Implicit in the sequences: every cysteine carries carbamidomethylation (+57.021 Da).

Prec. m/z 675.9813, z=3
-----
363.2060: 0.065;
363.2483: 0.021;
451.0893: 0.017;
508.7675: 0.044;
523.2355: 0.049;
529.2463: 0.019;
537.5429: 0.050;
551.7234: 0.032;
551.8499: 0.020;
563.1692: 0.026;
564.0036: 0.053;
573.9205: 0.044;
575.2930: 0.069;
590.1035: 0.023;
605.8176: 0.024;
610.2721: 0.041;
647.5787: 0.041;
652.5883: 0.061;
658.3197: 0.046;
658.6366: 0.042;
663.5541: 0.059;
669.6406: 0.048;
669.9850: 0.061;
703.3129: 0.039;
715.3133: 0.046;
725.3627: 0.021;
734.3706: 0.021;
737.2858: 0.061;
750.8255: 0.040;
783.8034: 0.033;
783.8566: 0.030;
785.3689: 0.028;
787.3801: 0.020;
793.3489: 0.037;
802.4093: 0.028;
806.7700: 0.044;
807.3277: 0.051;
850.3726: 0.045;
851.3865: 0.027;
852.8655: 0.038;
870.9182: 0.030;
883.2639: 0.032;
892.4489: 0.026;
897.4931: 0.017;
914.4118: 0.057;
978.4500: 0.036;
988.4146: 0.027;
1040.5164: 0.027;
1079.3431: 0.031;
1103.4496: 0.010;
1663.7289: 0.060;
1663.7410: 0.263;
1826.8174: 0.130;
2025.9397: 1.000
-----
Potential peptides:
1. AKYPHEVVN[Deamidated]HLSCDEAR [50%]
Fragment ions:
| m/z | ion |
|---|---|
| 363.21 | b(3) |
| 551.72 | y(9) 2+ |
| 669.99 | prec-H2O 3+ |
| 715.31 | y(12) 2+ |
| 737.29 | y(6) |
| 783.86 | y(13) 2+ |
| 850.37 | y(7) |
| 1663.74 | y(14) |
| 1826.82 | y(15) |
| 2025.94 | prec |

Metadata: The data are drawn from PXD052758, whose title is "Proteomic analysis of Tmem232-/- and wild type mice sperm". Sampled organism(s): Mus musculus. Recorded for this sample: material: sperm from caudal epididymis; time: 8 weeks old; multiplexed genotypes: Tmem232 knockout and wild type. The proteins underwent trypsin digestion. Acquired on timsTOF Pro. Fragment peaks have been charge-reduced to 1+ wherever their charge could be determined.